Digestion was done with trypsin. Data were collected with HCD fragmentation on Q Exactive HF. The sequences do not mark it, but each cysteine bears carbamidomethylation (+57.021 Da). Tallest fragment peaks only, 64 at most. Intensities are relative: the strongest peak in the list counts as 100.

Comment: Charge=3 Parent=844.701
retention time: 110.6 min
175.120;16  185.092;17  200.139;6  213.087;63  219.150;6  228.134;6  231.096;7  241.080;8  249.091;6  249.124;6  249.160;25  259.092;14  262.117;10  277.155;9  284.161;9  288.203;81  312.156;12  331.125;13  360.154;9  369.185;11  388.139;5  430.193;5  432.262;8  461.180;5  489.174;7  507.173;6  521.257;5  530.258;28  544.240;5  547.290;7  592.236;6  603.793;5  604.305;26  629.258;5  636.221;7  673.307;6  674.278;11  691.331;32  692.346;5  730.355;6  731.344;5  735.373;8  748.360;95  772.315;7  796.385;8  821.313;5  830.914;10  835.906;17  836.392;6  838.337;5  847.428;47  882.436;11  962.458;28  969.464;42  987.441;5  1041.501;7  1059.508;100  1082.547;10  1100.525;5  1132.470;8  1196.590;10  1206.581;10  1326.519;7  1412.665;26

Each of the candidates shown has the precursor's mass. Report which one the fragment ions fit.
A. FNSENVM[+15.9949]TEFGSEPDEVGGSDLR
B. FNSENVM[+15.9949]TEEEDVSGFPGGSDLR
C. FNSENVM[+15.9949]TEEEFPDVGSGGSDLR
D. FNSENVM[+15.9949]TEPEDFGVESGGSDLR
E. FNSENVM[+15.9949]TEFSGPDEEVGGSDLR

C
Totals of matched b and y ions: 7 for A, 10 for B, 16 for C, 8 for D and 7 for E.

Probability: 99%
Labelled peaks: 175.120 (y1), 185.092 (internal PD-CO), 213.087 (internal PD), 231.096 (internal TE), 241.080 (internal EE-H2O), 249.091 (internal M[+15.9949]T), 259.092 (internal EE), 262.117 (b2), 288.203 (y2), 312.156 (internal PDV), 331.125 (internal NSE), 360.154 (internal FPD), 430.193 (internal SENV), 507.173 (internal M[+15.9949]TEE), 521.257 (y11-H2O++), 530.258 (y11++), 547.290 (y5), 592.236 (b5), 603.793 (y12++), 604.305 (y6), 674.278 (b6-NH3), 691.331 (y7), 730.355 (y8-H2O), 731.344 (y8-NH3), 748.360 (y8), 821.313 (b7-NH3), 838.337 (b7), 847.428 (y9), 962.458 (y10), 1041.501 (y11-H2O), 1059.508 (y11), 1206.581 (y12), 1326.519 (b11)
Looks chimeric with: YISENISFTSDSIGR [z=2] - 277.155 (b2), 882.436 (y8), 969.464 (y9), 1082.547 (y10), 1196.590 (y11), 1412.665 (y13)